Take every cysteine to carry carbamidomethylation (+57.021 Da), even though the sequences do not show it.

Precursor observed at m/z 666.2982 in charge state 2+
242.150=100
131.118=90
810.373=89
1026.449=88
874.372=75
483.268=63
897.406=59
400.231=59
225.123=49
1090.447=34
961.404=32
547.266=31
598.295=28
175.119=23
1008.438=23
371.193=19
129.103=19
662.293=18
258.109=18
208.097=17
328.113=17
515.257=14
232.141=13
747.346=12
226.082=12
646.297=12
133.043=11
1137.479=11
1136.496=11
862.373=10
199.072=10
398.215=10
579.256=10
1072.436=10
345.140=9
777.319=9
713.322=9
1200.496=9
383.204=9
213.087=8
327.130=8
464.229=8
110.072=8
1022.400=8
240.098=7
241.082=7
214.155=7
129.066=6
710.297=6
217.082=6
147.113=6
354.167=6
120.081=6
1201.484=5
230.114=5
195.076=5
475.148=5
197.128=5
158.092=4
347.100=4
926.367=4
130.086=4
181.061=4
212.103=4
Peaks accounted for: 158.092 [y1-NH3], 175.119 [y1], 214.155 [a2], 225.123 [b2-NH3], 232.141 [y2], 242.150 [b2], 327.130 [int. QES-H2O], 328.113 [int. PDD], 345.140 [int. QES], 354.167 [b3-NH3], 371.193 [b3], 383.204 [y4-NH3], 400.231 [y4], 475.148 [int. PDDM[Oxidation]], 483.268 [y5-CH4SO], 547.266 [y5], 598.295 [y6-CH4SO], 662.293 [y6], 713.322 [y7-CH4SO], 777.319 [y7], 810.373 [y8-CH4SO], 874.372 [y8], 897.406 [y9-CH4SO], 961.404 [y9], 1026.449 [y10-CH4SO], 1072.436 [y10-H2O], 1090.447 [y10], 1200.496 [y11-H2O], 1201.484 [y11-NH3]
Suggested sequence: LQESPDDM[Oxidation]PAGR
Chance of being right: 99%
Chemical formula: C53H86N16O22S; Calculated monoisotopic mass: 1330.5823 Da; Mass error: -0.4 ppm; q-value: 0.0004; Precursor neutral mass: 1330.582 Da; Order not shown by the fragments: L1-Q2, P9-A10

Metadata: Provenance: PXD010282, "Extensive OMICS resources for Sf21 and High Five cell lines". The study's record names Spodoptera frugiperda and Trichoplusia ni. Recorded for this sample: strain: Sf21; material: cells; extract: tryptic peptides, high pH reversed-phase prefractionated; method: MaxQuant Andromeda peak list, HCD FTMS. Proteolytic enzyme: trypsin. Processing: isotope clusters collapsed and converted to charge 1; other peaks left as measured.